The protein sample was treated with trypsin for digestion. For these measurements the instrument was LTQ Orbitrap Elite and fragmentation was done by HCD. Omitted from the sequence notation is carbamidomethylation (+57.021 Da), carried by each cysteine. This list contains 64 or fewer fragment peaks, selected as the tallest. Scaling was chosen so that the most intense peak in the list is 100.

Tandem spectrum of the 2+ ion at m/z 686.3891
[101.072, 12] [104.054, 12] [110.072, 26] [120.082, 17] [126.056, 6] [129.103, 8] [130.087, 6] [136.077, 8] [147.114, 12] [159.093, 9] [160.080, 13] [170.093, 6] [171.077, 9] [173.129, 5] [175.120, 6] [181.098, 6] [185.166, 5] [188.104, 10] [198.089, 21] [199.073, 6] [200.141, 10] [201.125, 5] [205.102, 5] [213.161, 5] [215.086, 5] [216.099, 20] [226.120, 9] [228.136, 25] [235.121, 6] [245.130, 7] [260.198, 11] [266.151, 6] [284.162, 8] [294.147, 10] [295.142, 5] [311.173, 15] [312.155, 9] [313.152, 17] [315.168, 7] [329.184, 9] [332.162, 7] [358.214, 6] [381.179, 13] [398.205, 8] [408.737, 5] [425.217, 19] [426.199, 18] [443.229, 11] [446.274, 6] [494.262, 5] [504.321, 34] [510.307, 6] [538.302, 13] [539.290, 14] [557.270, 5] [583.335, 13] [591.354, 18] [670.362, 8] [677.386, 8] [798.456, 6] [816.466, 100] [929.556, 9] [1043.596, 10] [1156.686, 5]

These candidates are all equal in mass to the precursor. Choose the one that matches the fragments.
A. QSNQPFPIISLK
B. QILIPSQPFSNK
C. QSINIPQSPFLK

C fits best. b and y ions matched: 4 for A, 1 for B and 12 for C.

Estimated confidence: almost certain, 99%
Ion assignments:
mz,ion
101.072,a(1)
120.082,imm. F
129.103,y(1)-H2O
130.087,y(1)-NH3
147.114,y(1)
173.129,int(SI-CO)
188.104,a(2)
198.089,b(2)-H2O
199.073,b(2)-NH3
200.141,int(IN-CO)
201.125,int(SI)
216.099,b(2)
226.120,int(PQ)
228.136,int(IN)
245.130,int(PF)
260.198,y(2)
295.142,int(PQS-H2O)
311.173,b(3)-H2O
312.155,b(3)-NH3
313.152,int(PQS)
315.168,int(SIN)
329.184,b(3)
332.162,int(SPF)
358.214,int(PFL)
408.737,y(7)++
425.217,b(4)-H2O
426.199,b(4)-NH3
443.229,b(4)
504.321,y(4)
538.302,b(5)-H2O
539.290,b(5)-NH3
591.354,y(5)
670.362,int(PQSPFL)
677.386,prec-H2O++
798.456,y(7)-H2O
816.466,y(7)
929.556,y(8)
1043.596,y(9)
1156.686,y(10)